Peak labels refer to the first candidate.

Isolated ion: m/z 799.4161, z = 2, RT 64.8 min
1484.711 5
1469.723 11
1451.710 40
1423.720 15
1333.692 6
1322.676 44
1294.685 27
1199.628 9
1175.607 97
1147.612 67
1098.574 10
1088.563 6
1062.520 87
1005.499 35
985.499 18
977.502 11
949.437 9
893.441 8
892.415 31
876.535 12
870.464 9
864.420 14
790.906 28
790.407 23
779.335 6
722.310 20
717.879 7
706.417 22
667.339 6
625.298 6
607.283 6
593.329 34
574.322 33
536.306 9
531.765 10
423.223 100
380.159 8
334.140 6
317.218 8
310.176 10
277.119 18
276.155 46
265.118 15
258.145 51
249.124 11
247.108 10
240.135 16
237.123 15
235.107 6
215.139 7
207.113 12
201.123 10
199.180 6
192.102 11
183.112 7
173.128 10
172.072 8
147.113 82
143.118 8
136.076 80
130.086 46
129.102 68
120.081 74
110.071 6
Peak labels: 147.11 [y1 +K], 276.16 [y2 +E], 423.22 [y3 +F], 536.31 [y4 +I], 593.33 [y5 +G], 706.42 [y6 +L], 574.32 [y10++], 717.88 [y13++ +TAD], 265.12 [b2 +YT], 607.28 [b5 +ADR], 722.31 [b6 +D], 779.34 [b7 +G], 892.42 [b8 +I], 1005.50 [b9 +L], 1062.52 [b10 +G], 531.77 [b10++], 1175.61 [b11 +I], 1322.68 [b12 +F], 1451.71 [b13 +E], 129.10 [y1-H2O], 130.09 [y1-NH3], 258.15 [y2-H2O], 247.11 [b2-H2O], 237.12 [a2], 864.42 [a8], 977.50 [a9], 1147.61 [a11], 1294.69 [a12], 1423.72 [a13], 790.41 [precursor-H2O++], 790.91 [precursor-NH3++], 249.12 [internal FE-CO], 277.12 [internal FE], 120.08 [imm(F)], 136.08 [imm(Y)]
Proposed peptide: YTADRDGILGIFEK
Estimated probability: 0.99
Other contenders: none
PTMs: none; Precursor error: +1.8 ppm; Backbone bonds with an ion: 12 of 13

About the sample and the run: Derived from Maribacter sp. MAR_2009_72. Sample conditions: strain: MAR_2009_72 (DSM 29384); material: cells; medium: HaHa_100V with 0.3 g/L casamino acids; treatment: galactose; dose: 2 g/L; time: harvest at OD600 0.25. Peptides were generated by digestion with trypsin. Fragmentation: HCD; instrument: Q Exactive HF.